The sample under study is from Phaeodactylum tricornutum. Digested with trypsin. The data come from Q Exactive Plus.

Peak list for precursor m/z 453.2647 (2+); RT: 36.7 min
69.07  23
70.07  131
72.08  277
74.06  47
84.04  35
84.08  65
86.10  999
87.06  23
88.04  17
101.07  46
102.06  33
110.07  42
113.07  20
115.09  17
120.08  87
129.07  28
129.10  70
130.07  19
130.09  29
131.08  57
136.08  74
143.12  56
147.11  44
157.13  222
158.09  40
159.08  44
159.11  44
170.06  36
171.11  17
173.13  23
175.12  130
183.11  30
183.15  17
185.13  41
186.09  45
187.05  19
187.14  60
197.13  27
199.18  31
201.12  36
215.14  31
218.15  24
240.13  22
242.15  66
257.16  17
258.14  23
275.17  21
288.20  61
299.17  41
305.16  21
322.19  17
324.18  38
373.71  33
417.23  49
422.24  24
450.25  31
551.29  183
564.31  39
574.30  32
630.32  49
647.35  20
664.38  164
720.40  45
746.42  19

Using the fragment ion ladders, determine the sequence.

The precursor, m/z 453.2647 with charge state 2+, has neutral mass 904.515 Da.

y ladder, starting at 19.018 for water plus a proton, read from the C-terminus:
y1 175.12: +156.10 = R
y2 322.19: +147.07 = F
y3 450.25: +128.06 = Q
y4 551.29: +101.04 = T
y5 664.38: +113.09 = L/I
Subtracting the last y ion from MH+: 241.14 = tentatively L/I + Q, order unknown

From the N-terminus, the b series, with one proton (1.007) as its origin:
b? 129.07: +128.06 = tentatively Q, or A + G, order unknown
b? 242.15: +113.08 = L/I

Result: [128.06]LLTQFR, incomplete where a mass is shown. Mass does not tell L from I, so L stands for either.

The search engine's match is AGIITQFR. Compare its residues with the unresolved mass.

The gap of 128.06 is AG, calculated 128.059.
The peptide's calculated mass is 904.513 Da.

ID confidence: 99%
Annotated peaks: 74.06 is immonium T | 84.04 is immonium Q-NH3 | 86.10 is immonium L/I | 101.07 is a2 | 120.08 is immonium F | 129.07 is b2 | 143.12 is int(GI-CO) | 158.09 is y1-NH3 | 171.11 is int(GI) | 175.12 is y1 | 187.14 is int(IT-CO) | 197.13 is int(IT-H2O) | 215.14 is int(IT) | 242.15 is b3 | 305.16 is y2-NH3 | 322.19 is y2 | 324.18 is y5-NH3^2 | 450.25 is y3 | 551.29 is y4 | 647.35 is y5-NH3 | 664.38 is y5